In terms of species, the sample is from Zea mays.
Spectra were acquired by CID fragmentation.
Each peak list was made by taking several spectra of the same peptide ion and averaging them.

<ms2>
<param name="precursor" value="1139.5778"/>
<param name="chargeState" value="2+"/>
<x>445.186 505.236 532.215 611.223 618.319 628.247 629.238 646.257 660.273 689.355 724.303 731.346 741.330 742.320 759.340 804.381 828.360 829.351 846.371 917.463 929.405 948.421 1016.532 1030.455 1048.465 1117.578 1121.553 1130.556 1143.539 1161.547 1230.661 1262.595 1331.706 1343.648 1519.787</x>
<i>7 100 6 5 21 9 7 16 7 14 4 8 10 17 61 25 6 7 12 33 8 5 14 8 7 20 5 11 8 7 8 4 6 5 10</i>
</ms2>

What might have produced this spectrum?
VDTESNISTTLTVLDALPC(cam)TK (prob. 99%)

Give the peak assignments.
  445.186 b(4)
  505.236 y(4)
  532.215 b(5)
  618.319 y(5)
  628.247 b(6)-H2O
  629.238 b(6)-NH3
  646.257 b(6)
  689.355 y(6)
  731.346 a(7)
  741.330 b(7)-H2O
  742.320 b(7)-NH3
  759.340 b(7)
  804.381 y(7)
  828.360 b(8)-H2O
  829.351 b(8)-NH3
  846.371 b(8)
  917.463 y(8)
  929.405 b(9)-H2O
  1016.532 y(9)
  1030.455 b(10)-H2O
  1048.465 b(10)
  1117.578 y(10)
  1130.556 precursor-H2O++
  1143.539 b(11)-H2O
  1161.547 b(11)
  1230.661 y(11)
  1262.595 b(12)
  1331.706 y(12)
  1343.648 b(13)-H2O
  1519.787 y(14)

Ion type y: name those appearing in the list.
y4, y5, y6, y7, y8, y9, y10, y11, y12 and y14.

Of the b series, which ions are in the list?
b4, b5, b6, b7, b8, b10, b11 and b12.